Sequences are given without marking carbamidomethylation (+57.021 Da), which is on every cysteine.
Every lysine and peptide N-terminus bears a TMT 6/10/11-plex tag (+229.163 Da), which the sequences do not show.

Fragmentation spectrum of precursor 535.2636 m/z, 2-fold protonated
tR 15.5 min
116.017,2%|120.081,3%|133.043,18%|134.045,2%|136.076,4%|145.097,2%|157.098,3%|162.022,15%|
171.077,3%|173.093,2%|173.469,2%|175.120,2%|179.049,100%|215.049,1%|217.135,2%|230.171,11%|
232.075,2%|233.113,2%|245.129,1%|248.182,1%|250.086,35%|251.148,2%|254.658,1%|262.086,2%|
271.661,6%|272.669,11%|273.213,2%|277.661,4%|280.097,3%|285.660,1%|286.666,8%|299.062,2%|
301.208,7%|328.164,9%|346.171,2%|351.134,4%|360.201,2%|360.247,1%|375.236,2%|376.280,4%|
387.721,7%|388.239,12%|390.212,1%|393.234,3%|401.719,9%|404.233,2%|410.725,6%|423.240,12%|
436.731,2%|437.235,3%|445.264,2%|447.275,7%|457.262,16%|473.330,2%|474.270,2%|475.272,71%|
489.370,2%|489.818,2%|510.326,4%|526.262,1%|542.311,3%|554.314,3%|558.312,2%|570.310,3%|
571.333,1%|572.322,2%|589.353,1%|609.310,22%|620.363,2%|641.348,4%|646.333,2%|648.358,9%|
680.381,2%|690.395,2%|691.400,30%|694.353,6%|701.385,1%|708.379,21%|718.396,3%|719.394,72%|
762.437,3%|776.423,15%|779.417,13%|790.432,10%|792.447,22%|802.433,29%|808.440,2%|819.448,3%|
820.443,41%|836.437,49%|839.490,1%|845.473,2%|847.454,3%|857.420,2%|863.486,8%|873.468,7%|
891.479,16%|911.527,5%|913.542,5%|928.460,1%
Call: ASSPFTAC
Certainty: secure
Mass error: +1.3 ppm; Matched intensity: 60%; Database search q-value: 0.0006; Neutral mass: 1068.513 Da; Termini: one end was not made by the enzyme
Ion assignments: y(1) at 179.049 | b(5) at 719.394 | b(3) at 475.272 | b(6) at 820.443 | y(2) at 250.086 | a(5) at 691.400 | b(6)-H2O at 802.433 | a(6) at 792.447 | immonium C(cam) at 133.043 | b(3)-H2O at 457.262 | b(7) at 891.479 | b(2) at 388.239 | whole tag at 230.171 | a(7) at 863.486 | b(7)-H2O at 873.468 | a(3) at 447.275 | b(1) at 301.208 | y(3) at 351.134 | b(4)-H2O at 554.314 | immonium F at 120.081 | a(1) at 273.213 | int(PF-CO) at 217.135 | int(TA-CO) at 145.097 | b(4) at 572.322 | int(TA) at 173.093 | immonium C(cam) isotope at 134.045 | y(2)-H2O at 232.075 | int(PF) at 245.129 | a(2) at 360.247 | precursor-H2O^2+ at 526.262 | b(5)-H2O at 701.385

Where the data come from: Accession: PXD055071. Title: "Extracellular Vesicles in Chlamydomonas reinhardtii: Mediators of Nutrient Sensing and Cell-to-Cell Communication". The sample was prepared from Chlamydomonas reinhardtii. The sample: material: extracellular vesicles from culture medium. The peptides come from proteins digested with trypsin. MS/MS on Orbitrap Fusion, fragmentation by HCD.